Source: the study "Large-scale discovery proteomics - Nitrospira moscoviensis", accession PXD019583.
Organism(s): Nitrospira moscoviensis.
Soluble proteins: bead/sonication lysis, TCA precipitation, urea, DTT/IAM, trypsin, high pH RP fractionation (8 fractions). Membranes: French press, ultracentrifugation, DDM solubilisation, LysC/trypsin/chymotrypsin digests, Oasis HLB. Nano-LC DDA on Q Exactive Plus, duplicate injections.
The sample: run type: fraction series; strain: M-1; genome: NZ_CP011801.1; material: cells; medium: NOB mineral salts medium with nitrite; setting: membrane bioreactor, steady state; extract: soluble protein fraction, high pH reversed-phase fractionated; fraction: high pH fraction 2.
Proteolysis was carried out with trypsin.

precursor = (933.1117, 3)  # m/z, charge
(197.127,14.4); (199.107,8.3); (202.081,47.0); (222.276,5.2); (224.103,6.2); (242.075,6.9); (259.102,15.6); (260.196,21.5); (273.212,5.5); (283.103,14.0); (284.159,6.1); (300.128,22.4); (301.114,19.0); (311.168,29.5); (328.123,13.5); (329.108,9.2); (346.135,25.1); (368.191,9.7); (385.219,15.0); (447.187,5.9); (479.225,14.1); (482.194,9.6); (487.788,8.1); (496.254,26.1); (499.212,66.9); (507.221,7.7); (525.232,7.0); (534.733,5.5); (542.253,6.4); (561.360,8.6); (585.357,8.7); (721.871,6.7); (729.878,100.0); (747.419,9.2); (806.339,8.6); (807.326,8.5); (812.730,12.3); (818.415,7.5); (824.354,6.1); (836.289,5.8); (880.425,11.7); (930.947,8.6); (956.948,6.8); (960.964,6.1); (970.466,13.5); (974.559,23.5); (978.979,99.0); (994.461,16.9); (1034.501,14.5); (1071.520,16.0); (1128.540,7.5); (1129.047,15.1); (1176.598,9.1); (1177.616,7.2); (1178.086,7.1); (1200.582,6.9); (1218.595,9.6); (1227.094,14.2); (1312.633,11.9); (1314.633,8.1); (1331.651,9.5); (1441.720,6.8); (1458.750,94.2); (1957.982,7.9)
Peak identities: 729.878 [y14++], 978.979 [y19++], 1458.750 [y14], 499.212 [PTAND internal], 202.081 [b2], 311.168 [PVN internal], 346.135 [b4], 974.559 [y9], 300.128 [NGQ internal], 260.196 [y2], 301.114 [AND internal], 1071.520 [y21++], 259.102 [b3], 1129.047 [y22++ M+1], 1034.501 [y20-NH3++], 197.127 [PV internal], 970.466 [y19-NH3++], 328.123 [b4-H2O], 368.191 [PVNG internal], 329.108 [b4-NH3], 747.419 [y7], 561.360 [y5], 199.107 [PT internal], 487.788 [y9++], 1128.540 [y22++], 1178.086 [y23++], 525.232 [b6-NH3], 242.075 [b3-NH3], 1441.720 [y14-NH3], 542.253 [b6], 824.354 [b9-NH3], 284.159 [SPV internal]
Likeliest peptide: NSGSPVNGQPTANDPGQSDARGESTLLK (confidence 0.90)
Chemical formula: C113H185N37O46
Backbone bonds with an ion: 12 of 27
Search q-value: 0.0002
From protein: Uncharacterized protein (NITMOv2_0568, A0A0K2G824)
Position in protein: 38-65
Order not fixed by the main ion series: N1-S2, G8-Q9, P10-D14, P15-D19, A20-R21, G22-E23, S24-L26, L27-K28